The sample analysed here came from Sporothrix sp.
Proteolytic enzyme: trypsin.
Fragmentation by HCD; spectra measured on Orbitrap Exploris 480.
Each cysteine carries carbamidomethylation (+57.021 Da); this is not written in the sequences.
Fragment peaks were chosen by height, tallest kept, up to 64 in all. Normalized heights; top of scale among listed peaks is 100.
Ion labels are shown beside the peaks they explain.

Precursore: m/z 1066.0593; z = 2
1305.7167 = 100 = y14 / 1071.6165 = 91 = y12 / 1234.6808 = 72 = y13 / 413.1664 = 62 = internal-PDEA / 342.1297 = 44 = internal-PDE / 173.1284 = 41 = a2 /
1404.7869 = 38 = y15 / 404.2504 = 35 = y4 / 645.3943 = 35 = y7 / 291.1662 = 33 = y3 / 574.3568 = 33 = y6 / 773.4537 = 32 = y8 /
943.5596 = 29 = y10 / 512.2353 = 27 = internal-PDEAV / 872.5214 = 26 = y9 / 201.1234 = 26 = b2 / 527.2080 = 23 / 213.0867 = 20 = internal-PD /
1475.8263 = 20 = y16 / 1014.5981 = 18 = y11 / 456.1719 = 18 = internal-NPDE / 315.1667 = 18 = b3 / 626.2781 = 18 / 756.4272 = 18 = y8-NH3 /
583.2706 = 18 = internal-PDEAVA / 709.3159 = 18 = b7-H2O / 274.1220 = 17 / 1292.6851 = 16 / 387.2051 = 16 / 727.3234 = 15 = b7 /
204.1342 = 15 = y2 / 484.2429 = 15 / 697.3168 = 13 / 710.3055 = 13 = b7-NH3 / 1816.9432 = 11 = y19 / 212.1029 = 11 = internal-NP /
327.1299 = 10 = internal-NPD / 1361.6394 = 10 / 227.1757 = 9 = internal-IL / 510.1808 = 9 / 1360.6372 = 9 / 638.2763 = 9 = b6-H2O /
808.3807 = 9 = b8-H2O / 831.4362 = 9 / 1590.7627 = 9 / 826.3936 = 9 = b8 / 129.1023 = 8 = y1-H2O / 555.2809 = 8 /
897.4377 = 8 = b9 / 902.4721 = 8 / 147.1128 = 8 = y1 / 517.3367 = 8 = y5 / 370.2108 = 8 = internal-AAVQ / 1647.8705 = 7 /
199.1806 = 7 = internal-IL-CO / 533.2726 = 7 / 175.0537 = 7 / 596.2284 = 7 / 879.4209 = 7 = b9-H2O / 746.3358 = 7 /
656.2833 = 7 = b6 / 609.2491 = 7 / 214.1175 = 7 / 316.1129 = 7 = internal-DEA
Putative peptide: SINPDEAVAYGAAVQAGILSGK
Assignment confidence: 99%
Modified residues: none
Formula: C93H151N25O32
Bond coverage: 18 of 21